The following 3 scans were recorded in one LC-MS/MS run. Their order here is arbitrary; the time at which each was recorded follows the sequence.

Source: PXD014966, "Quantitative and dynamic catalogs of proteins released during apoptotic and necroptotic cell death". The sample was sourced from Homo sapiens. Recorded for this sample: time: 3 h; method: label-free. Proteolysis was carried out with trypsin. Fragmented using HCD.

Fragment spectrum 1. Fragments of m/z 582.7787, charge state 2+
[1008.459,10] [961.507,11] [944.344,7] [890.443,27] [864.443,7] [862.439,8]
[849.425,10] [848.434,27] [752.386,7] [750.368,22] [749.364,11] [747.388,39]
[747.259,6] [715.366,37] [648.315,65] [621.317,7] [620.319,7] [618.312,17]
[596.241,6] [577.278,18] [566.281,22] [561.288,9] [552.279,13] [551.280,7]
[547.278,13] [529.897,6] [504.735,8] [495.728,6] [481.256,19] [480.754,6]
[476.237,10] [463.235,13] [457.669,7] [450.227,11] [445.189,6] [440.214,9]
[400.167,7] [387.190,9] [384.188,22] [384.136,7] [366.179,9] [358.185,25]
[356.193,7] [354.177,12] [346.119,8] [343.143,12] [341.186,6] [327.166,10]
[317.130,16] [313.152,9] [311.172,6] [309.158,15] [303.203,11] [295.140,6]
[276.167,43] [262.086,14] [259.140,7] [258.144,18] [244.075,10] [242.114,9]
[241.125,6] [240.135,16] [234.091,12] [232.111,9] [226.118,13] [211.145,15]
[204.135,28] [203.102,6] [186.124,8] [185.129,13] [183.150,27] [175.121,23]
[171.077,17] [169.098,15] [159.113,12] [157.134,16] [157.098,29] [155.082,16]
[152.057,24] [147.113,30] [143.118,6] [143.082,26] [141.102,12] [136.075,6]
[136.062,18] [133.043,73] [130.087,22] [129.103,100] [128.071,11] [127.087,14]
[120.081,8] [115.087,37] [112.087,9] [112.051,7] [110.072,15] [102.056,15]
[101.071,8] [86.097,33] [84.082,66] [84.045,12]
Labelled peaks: 84.082 [Imm-K-17], 129.103 [a2], 130.087 [y1-17], 133.043 [Imm-C(cam)], 147.113 [y1], 157.098 [b2], 186.124 [y2-18], 204.135 [y2], 303.203 [y3], 317.130 [b3], 346.119 [ANC[+57.0215] internal], 400.167 [b4-18], 445.189 [VANC[+57.0215] internal], 463.235 [y4], 495.728 [y9-18^2], 504.735 [y9^2], 577.278 [y5], 648.315 [y6], 747.388 [y7], 848.434 [y8], 1008.459 [y9]
Shortlist:
1) GVC[+57.0215]TVANC[+57.0215]VGK (confidence 99%)
Recorded at 30.5 min

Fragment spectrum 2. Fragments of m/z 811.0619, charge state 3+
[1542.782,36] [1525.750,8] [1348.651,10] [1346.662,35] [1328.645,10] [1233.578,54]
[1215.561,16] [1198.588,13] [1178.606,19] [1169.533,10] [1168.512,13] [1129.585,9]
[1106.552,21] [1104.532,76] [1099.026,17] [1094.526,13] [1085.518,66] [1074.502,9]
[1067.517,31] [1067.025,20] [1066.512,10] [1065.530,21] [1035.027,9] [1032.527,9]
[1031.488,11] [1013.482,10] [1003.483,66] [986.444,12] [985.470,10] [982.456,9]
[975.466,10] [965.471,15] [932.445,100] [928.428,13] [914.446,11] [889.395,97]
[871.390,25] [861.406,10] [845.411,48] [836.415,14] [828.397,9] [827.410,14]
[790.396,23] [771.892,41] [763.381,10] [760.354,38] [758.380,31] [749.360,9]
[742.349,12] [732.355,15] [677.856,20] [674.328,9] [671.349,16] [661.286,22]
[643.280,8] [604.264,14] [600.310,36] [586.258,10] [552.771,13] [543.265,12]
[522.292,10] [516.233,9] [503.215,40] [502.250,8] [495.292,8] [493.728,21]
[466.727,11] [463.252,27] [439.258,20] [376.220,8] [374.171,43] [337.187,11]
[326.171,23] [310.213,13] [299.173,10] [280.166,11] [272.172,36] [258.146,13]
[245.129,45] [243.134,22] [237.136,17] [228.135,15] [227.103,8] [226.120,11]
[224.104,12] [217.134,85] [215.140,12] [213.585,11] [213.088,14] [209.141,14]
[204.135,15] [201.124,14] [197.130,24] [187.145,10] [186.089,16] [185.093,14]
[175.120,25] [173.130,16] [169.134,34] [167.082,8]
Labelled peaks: 169.134 [PV-28 internal], 197.130 [PV internal], 215.140 [LE-28 internal], 217.134 [a2], 227.103 [EP internal], 243.134 [LE internal], 245.129 [b2], 258.146 [y2-17], 310.213 [PVL internal], 326.171 [VEP internal], 374.171 [b3], 376.220 [y3], 439.258 [EPVL internal], 463.252 [y4], 466.727 [y9^2], 493.728 [y10-17^2], 502.250 [y10^2], 503.215 [b4], 552.771 [y11^2], 586.258 [b5-18], 600.310 [y5], 604.264 [b5], 643.280 [b6-18], 661.286 [b6], 671.349 [y6], 732.355 [a7], 742.349 [b7-18], 758.380 [y7], 760.354 [b7], 763.381 [y15-17^2], 771.892 [y15^2], 827.410 [y8-18], 836.415 [y16^2], 845.411 [y8], 861.406 [a8], 871.390 [b8-18], 889.395 [b8], 932.445 [y9], 985.470 [y10-18], 986.444 [b9], 1003.483 [y10], 1067.517 [b10-18], 1085.518 [b10], 1104.532 [y11], 1215.561 [y12-18], 1233.578 [y12], 1328.645 [y13-18], 1346.662 [y13], 1525.750 [y15-17], 1542.782 [y15]
Shortlist:
1) PFEETGVEPVLETASSSAHSTQK (confidence 99%)
Recorded at 64.1 min

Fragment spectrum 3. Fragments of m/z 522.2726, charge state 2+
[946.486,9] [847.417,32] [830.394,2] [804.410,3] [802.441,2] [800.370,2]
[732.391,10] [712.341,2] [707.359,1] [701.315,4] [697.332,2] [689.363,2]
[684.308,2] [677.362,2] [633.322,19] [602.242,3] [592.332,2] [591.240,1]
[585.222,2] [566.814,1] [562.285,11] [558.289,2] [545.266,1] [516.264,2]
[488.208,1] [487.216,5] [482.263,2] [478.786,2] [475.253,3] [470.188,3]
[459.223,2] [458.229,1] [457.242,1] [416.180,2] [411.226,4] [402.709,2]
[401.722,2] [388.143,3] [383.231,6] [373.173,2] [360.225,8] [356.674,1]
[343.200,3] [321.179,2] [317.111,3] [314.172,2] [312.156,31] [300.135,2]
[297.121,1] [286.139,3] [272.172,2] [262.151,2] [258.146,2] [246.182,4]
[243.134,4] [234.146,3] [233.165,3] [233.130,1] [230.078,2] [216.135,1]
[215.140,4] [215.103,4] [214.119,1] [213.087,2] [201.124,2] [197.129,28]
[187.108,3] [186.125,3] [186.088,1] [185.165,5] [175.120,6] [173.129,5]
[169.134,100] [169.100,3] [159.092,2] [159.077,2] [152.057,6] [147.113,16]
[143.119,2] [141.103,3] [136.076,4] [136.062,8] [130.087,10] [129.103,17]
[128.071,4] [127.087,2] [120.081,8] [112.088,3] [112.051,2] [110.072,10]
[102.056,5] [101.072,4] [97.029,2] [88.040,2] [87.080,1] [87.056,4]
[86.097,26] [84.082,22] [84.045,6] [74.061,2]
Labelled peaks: 84.082 [Imm-K-17], 87.056 [Imm-N], 88.040 [Imm-D], 129.103 [y1-18], 130.087 [y1-17], 147.113 [y1], 159.077 [AS internal], 169.134 [a2], 186.125 [NV-28 internal], 187.108 [VD-28 internal], 197.129 [b2], 214.119 [NV internal], 215.103 [VD internal], 230.078 [DN internal], 246.182 [y2], 258.146 [VAS internal], 286.139 [DVA internal], 312.156 [b3], 314.172 [VDV internal], 317.111 [SDN internal], 343.200 [y3-17], 360.225 [y3], 373.173 [DVAS internal], 383.231 [a4], 411.226 [b4], 416.180 [SDNV internal], 457.242 [y4-18], 458.229 [y4-17], 475.253 [y4], 482.263 [b5], 562.285 [y5], 633.322 [y6], 732.391 [y7], 830.394 [y8-17], 847.417 [y8], 946.486 [y9]
Shortlist:
1) PVDVASDNVK (confidence 99%)
Recorded at 25.5 min